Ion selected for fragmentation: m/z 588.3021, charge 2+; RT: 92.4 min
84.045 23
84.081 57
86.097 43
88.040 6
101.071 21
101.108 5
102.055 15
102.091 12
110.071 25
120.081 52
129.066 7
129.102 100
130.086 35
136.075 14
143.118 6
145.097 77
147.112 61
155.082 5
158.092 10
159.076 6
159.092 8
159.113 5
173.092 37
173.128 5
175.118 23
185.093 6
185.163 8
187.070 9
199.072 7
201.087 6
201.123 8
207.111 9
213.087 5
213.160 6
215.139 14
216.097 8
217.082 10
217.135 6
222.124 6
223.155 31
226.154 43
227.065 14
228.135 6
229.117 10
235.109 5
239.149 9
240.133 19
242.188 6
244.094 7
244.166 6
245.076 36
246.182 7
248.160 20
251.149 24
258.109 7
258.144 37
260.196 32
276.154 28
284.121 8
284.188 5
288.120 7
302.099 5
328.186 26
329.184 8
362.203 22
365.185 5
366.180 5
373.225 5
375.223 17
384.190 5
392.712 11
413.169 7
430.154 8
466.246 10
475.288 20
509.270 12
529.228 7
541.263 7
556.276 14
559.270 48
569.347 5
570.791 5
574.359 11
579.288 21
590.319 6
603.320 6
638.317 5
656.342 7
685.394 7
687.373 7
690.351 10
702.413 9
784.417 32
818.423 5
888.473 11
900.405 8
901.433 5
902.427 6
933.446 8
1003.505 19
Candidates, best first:
#1 TADGEQVINTK (prob. 0.99)
Mass error: +5.7 ppm
Share of listed intensity explained: 42%
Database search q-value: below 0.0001
Protein match: Dihydrolipoyl dehydrogenase (dldh, Q803L1)
Position in protein: 165-175
Protein's organism: Danio rerio
Measured neutral mass: 1174.590 Da
Fragment matches: 147.11 y1+; 248.16 y2+; 362.20 y3+; 475.29 y4+; 574.36 y5+; 702.41 y6+; 888.47 y8+; 1003.51 y9+; 173.09 b2+; 288.12 b3+; 129.10 y1-H2O+; 130.09 y1-NH3+; 685.39 y6-NH3+; 155.08 b2-H2O+; 145.10 a2+; 579.29 precursor-H2O++; 244.09 internal ADG; 302.10 internal DGE; 329.18 internal INT; 430.15 internal DGEQ; 84.05 Imm-E-H2O; 84.08 Imm-K-NH3; 86.10 Imm-L/I; 88.04 Imm-D; 101.07 Imm-Q; 101.11 Imm-K; 102.06 Imm-E

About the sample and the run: Taxon: Danio rerio. Recorded for this sample: material: whole brain homogenate. Cleaved with trypsin. MS used: Q Exactive.